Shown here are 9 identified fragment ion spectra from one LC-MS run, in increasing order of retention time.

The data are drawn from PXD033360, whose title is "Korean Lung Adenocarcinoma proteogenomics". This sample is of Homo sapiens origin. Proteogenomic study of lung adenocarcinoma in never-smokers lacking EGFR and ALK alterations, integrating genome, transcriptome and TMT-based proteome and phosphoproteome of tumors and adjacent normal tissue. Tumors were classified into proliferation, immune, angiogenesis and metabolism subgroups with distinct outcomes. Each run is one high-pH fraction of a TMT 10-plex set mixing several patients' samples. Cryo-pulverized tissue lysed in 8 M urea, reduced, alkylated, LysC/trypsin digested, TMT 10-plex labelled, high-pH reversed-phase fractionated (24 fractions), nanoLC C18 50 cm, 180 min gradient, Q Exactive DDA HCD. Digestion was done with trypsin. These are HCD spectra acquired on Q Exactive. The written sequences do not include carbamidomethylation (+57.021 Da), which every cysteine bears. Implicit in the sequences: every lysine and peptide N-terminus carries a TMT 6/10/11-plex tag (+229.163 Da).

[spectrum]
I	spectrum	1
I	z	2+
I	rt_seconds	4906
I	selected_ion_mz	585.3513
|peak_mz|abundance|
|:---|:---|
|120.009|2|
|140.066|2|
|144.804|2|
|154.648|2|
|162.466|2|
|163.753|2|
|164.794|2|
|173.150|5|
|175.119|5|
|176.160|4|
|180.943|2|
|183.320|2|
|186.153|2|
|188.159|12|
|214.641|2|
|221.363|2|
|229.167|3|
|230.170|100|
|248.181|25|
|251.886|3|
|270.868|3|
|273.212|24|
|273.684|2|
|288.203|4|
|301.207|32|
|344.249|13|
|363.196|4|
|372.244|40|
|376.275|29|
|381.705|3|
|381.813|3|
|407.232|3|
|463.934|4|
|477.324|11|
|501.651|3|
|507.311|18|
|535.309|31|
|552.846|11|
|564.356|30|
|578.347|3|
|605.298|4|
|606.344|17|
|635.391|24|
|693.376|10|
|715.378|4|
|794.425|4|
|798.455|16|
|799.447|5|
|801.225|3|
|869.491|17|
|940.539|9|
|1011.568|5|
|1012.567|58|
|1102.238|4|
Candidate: AAYASTK
Confidence: near certain, 99%
Fragment matches: [(230.170, "intact tag"), (273.212, "a1"), (301.207, "b1"), (344.249, "a2"), (372.244, "b2"), (376.275, "y1"), (477.324, "y2"), (507.311, "a3"), (535.309, "b3"), (564.356, "y3"), (578.347, "a4"), (606.344, "b4"), (635.391, "y4"), (693.376, "b5"), (794.425, "b6"), (798.455, "y5"), (869.491, "y6")]

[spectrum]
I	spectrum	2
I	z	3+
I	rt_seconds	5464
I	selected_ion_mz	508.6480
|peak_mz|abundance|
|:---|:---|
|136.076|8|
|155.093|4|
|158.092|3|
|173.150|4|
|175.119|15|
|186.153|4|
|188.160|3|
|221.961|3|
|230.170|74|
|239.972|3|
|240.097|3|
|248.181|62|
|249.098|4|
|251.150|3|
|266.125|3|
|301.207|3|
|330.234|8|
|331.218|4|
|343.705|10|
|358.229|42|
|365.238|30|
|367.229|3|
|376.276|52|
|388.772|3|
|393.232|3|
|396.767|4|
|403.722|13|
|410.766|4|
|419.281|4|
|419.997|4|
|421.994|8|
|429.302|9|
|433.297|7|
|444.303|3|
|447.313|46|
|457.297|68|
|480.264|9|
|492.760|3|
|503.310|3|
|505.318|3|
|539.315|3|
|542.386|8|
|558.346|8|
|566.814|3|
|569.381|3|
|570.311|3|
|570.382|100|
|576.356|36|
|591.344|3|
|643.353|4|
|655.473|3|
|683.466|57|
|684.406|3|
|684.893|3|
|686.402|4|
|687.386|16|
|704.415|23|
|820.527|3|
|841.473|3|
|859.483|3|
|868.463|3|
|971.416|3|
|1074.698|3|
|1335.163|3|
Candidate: QVLLHQQ[Deamidated]AK
Confidence: near certain, 99%
Fragment matches: [(230.170, "intact tag"), (251.150, "internal LH"), (266.125, "internal HQ"), (330.234, "a1"), (358.229, "b1"), (376.276, "y1"), (410.766, "b5²⁺"), (429.302, "a2"), (447.313, "y2"), (457.297, "b2"), (539.315, "b7²⁺"), (542.386, "a3"), (558.346, "y3-H2O"), (570.382, "b3"), (576.356, "y3"), (655.473, "a4"), (683.466, "b4"), (686.402, "y4-H2O"), (687.386, "y4-NH3"), (704.415, "y4"), (820.527, "b5"), (841.473, "y5")]

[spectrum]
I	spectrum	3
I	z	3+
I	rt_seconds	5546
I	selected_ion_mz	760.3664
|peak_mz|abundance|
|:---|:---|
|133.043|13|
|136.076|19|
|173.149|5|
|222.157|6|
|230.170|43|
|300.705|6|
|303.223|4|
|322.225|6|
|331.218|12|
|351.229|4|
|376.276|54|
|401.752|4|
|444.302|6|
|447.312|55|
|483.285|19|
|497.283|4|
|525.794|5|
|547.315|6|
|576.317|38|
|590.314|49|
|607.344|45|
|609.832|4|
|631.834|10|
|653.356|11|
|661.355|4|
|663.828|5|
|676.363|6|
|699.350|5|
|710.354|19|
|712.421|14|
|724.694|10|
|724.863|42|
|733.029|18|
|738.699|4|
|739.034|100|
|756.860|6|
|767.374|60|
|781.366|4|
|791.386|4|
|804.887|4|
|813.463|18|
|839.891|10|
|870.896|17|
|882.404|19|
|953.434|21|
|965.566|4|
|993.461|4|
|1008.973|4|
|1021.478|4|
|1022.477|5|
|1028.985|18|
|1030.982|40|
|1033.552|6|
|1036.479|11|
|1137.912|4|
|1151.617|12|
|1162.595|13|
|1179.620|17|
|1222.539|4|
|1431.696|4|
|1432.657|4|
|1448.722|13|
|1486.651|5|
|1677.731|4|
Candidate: TLRETYGEM[Oxidation]ADCCAK
Confidence: near certain, 99%
Fragment matches: [(133.043, "immonium C(cam)"), (136.076, "immonium Y"), (230.170, "intact tag"), (300.705, "b3²⁺"), (303.223, "a1"), (331.218, "b1"), (376.276, "y1"), (444.302, "b2"), (447.312, "y2"), (497.283, "b6²⁺"), (525.794, "b7²⁺"), (590.314, "b8²⁺"), (607.344, "y3"), (663.828, "b9²⁺"), (699.350, "b10²⁺"), (712.421, "b4-NH3"), (739.034, "parent-CH4SO³⁺"), (756.860, "b11²⁺"), (767.374, "y4"), (813.463, "b5-NH3"), (882.404, "y5"), (953.434, "y6"), (1033.552, "b7-NH3"), (1036.479, "y7-CH4SO"), (1162.595, "b8-NH3"), (1179.620, "b8"), (1222.539, "y9-CH4SO"), (1448.722, "b11-CH4SO"), (1486.651, "y11-CH4SO")]

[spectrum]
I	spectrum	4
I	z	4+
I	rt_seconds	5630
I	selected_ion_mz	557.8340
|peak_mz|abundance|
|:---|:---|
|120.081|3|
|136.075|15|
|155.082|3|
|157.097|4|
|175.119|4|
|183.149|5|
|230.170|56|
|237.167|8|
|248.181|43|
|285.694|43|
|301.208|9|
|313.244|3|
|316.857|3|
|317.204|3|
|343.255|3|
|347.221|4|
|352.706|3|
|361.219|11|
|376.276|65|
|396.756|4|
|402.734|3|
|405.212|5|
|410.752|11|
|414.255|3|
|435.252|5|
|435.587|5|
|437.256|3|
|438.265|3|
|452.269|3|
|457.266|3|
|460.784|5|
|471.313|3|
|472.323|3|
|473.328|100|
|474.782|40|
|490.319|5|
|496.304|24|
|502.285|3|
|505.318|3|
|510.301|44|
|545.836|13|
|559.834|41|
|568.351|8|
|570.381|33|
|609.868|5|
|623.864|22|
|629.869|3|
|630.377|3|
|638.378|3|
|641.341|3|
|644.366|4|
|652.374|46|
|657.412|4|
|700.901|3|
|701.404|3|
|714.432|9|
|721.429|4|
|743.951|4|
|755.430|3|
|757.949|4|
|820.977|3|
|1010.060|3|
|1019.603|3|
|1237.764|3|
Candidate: RTPHVQAVQGPLGSPPK at M+1
Confidence: near certain, 99%
Fragment matches: [(155.082, "internal GP"), (230.170, "intact tag"), (237.167, "y2²⁺"), (285.694, "y3²⁺"), (316.857, "b6³⁺"), (352.706, "b4-NH3²⁺"), (361.219, "b4²⁺"), (376.276, "y1"), (410.752, "b5²⁺"), (435.252, "b10³⁺"), (435.587, "b10³⁺ iso1"), (473.328, "y2"), (474.782, "b6²⁺"), (510.301, "b7²⁺"), (559.834, "b8²⁺"), (570.381, "y3"), (623.864, "b9²⁺"), (652.374, "b10²⁺"), (657.412, "y4"), (700.901, "b11²⁺"), (701.404, "b11²⁺ iso1"), (714.432, "y5"), (721.429, "b4"), (1019.603, "b7")]

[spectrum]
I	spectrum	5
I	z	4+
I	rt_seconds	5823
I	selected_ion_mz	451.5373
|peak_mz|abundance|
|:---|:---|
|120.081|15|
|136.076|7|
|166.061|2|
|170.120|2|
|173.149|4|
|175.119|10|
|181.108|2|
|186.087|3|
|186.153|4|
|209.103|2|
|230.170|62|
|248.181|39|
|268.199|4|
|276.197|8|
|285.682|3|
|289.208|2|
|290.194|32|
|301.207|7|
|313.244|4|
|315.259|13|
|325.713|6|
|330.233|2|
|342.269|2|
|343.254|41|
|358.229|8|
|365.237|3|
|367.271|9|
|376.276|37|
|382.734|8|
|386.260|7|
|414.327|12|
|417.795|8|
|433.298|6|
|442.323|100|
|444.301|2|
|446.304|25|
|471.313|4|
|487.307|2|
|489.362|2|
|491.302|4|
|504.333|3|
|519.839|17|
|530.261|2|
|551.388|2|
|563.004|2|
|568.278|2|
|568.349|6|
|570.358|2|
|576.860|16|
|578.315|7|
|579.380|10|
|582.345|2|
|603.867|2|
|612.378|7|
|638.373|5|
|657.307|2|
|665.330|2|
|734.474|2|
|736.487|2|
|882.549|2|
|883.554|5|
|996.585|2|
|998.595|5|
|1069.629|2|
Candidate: LVHANFGTKK at M+1
Confidence: near certain, 99%
Fragment matches: [(120.081, "immonium F"), (181.108, "internal HA-CO"), (186.087, "internal AN"), (209.103, "internal HA"), (230.170, "intact tag"), (290.194, "b3²⁺"), (315.259, "a1"), (325.713, "b4²⁺"), (343.254, "b1"), (367.271, "y2²⁺"), (376.276, "y1"), (382.734, "b5²⁺"), (414.327, "a2"), (417.795, "y3²⁺"), (442.323, "b2"), (446.304, "y4²⁺"), (519.839, "y5²⁺"), (551.388, "a3"), (568.349, "y6-NH3²⁺"), (576.860, "y6²⁺"), (579.380, "b3"), (603.867, "y7-NH3²⁺"), (612.378, "y7²⁺")]

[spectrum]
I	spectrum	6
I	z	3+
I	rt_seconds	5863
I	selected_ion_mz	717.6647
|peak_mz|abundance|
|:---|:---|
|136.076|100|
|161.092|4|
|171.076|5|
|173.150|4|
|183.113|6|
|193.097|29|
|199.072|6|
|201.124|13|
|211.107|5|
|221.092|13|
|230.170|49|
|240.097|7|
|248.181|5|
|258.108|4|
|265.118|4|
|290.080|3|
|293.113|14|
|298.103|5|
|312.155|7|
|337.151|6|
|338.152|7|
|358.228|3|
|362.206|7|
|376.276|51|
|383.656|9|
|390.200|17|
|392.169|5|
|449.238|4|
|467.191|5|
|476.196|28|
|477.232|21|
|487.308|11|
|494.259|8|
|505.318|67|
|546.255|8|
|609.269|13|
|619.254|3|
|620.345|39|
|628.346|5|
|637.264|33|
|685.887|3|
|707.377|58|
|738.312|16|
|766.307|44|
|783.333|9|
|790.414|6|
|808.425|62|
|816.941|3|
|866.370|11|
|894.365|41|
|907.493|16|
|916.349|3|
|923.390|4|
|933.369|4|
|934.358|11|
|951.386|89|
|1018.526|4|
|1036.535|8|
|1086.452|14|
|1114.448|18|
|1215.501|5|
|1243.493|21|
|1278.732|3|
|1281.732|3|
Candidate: CSCEQGYEVTSDEK at M+1
Confidence: near certain, 99%
Fragment matches: [(136.076, "immonium Y"), (183.113, "internal VT-H2O"), (193.097, "internal GY-CO"), (201.124, "internal VT"), (221.092, "internal GY"), (230.170, "intact tag"), (240.097, "internal EQ-H2O"), (258.108, "internal EQ"), (265.118, "internal YE-CO"), (290.080, "internal CE"), (293.113, "internal YE"), (362.206, "a1"), (376.276, "y1"), (390.200, "b1"), (449.238, "a2"), (477.232, "b2"), (487.308, "y2-H2O"), (505.318, "y2"), (609.269, "a3"), (619.254, "b3-H2O"), (620.345, "y3"), (637.264, "b3"), (707.377, "y4"), (738.312, "a4"), (766.307, "b4"), (790.414, "y5-H2O"), (808.425, "y5"), (866.370, "a5"), (894.365, "b5"), (907.493, "y6"), (923.390, "a6"), (933.369, "b6-H2O"), (934.358, "b6-NH3"), (951.386, "b6"), (1018.526, "y7-H2O"), (1036.535, "y7"), (1086.452, "a7"), (1114.448, "b7"), (1215.501, "a8"), (1243.493, "b8")]

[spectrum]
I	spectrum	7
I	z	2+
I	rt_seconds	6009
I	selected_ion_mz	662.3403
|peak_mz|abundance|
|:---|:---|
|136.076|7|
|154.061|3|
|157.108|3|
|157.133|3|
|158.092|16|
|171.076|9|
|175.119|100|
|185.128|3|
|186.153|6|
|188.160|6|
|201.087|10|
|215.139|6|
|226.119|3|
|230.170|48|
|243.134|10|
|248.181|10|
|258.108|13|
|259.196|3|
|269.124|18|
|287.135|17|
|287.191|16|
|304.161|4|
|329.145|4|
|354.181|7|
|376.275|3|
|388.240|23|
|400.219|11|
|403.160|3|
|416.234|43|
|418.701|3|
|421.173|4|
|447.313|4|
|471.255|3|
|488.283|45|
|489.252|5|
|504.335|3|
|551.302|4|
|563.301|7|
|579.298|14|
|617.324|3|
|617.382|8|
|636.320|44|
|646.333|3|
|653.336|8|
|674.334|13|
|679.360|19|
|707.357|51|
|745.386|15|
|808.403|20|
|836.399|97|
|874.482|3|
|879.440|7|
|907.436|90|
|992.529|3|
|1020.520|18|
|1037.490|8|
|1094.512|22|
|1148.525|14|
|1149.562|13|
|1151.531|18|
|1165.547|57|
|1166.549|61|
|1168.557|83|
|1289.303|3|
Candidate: GEYGAEALER
Confidence: near certain, 99%
Fragment matches: [(136.076, "immonium Y"), (157.108, "y1-H2O"), (157.133, "internal AL-CO"), (158.092, "y1-NH3"), (175.119, "y1"), (185.128, "internal AL"), (201.087, "internal AE"), (215.139, "internal LE-CO"), (230.170, "intact tag"), (243.134, "internal LE"), (258.108, "internal GAE"), (259.196, "a1"), (287.135, "y2-NH3"), (287.191, "b1"), (304.161, "y2"), (329.145, "internal GAEA"), (388.240, "a2"), (400.219, "y3-NH3"), (416.234, "b2"), (421.173, "internal EYGA"), (471.255, "y4-NH3"), (488.283, "y4"), (551.302, "a3"), (579.298, "b3"), (617.324, "y5"), (636.320, "b4"), (653.336, "parent-H2O²⁺"), (679.360, "a5"), (707.357, "b5"), (745.386, "y7"), (808.403, "a6"), (836.399, "b6"), (879.440, "a7"), (907.436, "b7"), (992.529, "a8"), (1020.520, "b8"), (1037.490, "y9"), (1149.562, "b9")]

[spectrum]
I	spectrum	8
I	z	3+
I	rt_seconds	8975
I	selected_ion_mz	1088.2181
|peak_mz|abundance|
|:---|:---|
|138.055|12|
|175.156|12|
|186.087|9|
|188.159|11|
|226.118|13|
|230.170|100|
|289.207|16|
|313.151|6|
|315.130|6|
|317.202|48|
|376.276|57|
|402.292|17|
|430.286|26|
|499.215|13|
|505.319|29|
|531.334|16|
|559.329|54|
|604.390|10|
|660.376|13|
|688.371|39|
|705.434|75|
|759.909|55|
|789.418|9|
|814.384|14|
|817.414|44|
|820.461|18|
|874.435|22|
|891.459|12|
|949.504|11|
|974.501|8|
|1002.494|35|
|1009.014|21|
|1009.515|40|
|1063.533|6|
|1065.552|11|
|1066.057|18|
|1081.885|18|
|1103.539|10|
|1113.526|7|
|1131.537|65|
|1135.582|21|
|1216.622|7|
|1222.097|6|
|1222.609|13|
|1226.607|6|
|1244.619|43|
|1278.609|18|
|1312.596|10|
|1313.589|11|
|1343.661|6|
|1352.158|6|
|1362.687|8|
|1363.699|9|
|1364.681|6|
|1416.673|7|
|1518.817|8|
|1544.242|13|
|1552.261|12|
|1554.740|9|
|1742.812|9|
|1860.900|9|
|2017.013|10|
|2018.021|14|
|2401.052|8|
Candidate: SLEEEGQELPQSADVQRWEDTVEK at M+2
Confidence: near certain, 99%
Fragment matches: [(186.087, "internal GQ"), (226.118, "internal PQ"), (230.170, "intact tag"), (289.207, "a1"), (313.151, "internal PQS"), (315.130, "internal EGQ"), (317.202, "b1"), (376.276, "y1"), (402.292, "a2"), (430.286, "b2"), (499.215, "internal PQSAD"), (505.319, "y2"), (531.334, "a3"), (559.329, "b3"), (604.390, "y3"), (660.376, "a4"), (688.371, "b4"), (705.434, "y4"), (759.909, "y10²⁺"), (789.418, "a5"), (817.414, "b5"), (820.461, "y5"), (874.435, "b6"), (949.504, "y6"), (974.501, "a7"), (1002.494, "b7"), (1009.014, "y15²⁺"), (1009.515, "y15²⁺ iso1"), (1063.533, "b17²⁺"), (1065.552, "y16²⁺"), (1066.057, "y16²⁺ iso1"), (1103.539, "a8"), (1113.526, "b8-H2O"), (1131.537, "b8"), (1135.582, "y7"), (1216.622, "a9"), (1222.609, "y19²⁺"), (1226.607, "b9-H2O"), (1244.619, "b9"), (1278.609, "b20²⁺"), (1518.817, "y10"), (2017.013, "y15"), (2018.021, "y15 iso1")]

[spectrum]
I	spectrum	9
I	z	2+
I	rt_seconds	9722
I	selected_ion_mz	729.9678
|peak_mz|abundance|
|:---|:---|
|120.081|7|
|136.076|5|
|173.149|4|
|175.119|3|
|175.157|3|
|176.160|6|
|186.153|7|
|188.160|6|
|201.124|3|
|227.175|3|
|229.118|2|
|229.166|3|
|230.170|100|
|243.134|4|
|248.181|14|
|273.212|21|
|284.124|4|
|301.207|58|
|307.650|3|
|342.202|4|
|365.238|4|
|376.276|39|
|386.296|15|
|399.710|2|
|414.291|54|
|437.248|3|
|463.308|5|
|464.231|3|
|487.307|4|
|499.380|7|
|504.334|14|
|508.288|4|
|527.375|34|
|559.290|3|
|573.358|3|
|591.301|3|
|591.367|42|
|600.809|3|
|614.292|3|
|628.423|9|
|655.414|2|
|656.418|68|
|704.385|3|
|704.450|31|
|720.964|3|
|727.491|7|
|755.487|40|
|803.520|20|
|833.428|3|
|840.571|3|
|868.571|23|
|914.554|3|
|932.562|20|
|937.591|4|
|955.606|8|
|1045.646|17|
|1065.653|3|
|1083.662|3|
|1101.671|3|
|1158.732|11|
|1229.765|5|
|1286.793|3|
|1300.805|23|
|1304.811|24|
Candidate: ALLEVLSQK
Confidence: near certain, 99%
Fragment matches: [(201.124, "internal LS"), (227.175, "internal LL"), (229.118, "internal EV"), (230.170, "intact tag"), (243.134, "internal LE"), (273.212, "a1"), (301.207, "b1"), (342.202, "internal LEV"), (376.276, "y1"), (386.296, "a2"), (414.291, "b2"), (487.307, "y2-NH3"), (499.380, "a3"), (504.334, "y2"), (527.375, "b3"), (573.358, "y3-H2O"), (591.367, "y3"), (628.423, "a4"), (656.418, "b4"), (704.450, "y4"), (720.964, "parent-H2O²⁺"), (727.491, "a5"), (755.487, "b5"), (803.520, "y5"), (840.571, "a6"), (868.571, "b6"), (914.554, "y6-H2O"), (932.562, "y6"), (937.591, "b7-H2O"), (955.606, "b7"), (1045.646, "y7"), (1065.653, "b8-H2O"), (1083.662, "b8"), (1158.732, "y8")]